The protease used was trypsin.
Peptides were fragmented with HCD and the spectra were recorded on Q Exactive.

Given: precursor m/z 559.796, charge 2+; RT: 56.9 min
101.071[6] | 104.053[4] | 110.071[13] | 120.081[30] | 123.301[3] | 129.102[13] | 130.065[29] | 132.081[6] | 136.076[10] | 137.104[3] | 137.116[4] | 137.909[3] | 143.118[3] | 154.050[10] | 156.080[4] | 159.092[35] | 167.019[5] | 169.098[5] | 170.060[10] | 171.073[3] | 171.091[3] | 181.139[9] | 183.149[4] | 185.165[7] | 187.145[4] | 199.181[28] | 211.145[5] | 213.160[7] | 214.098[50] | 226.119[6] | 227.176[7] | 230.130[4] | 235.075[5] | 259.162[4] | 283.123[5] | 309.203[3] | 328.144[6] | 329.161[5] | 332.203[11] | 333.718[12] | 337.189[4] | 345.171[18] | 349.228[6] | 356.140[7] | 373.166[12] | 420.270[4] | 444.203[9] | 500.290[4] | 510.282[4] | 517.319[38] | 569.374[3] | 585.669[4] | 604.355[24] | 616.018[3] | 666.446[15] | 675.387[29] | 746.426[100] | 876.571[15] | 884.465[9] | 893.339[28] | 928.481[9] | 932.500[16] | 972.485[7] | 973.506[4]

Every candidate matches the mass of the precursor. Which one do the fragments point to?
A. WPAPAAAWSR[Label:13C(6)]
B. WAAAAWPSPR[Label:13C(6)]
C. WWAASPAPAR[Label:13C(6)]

WWAASPAPAR[Label:13C(6)] (C).

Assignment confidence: almost certain
Labelled peaks: {"imm W": 159.09, "int(PA)": 169.10, "y(1)": 181.14, "y(5)²⁺": 259.16, "int(WAA)": 329.16, "y(3)-NH3": 332.20, "int(PAPA)": 337.19, "a(2)": 345.17, "y(3)": 349.23, "b(2)": 373.17, "y(4)": 420.27, "b(3)": 444.20, "y(5)-NH3": 500.29, "y(5)": 517.32, "y(6)": 604.36, "y(7)": 675.39, "y(8)": 746.43, "y(9)": 932.50}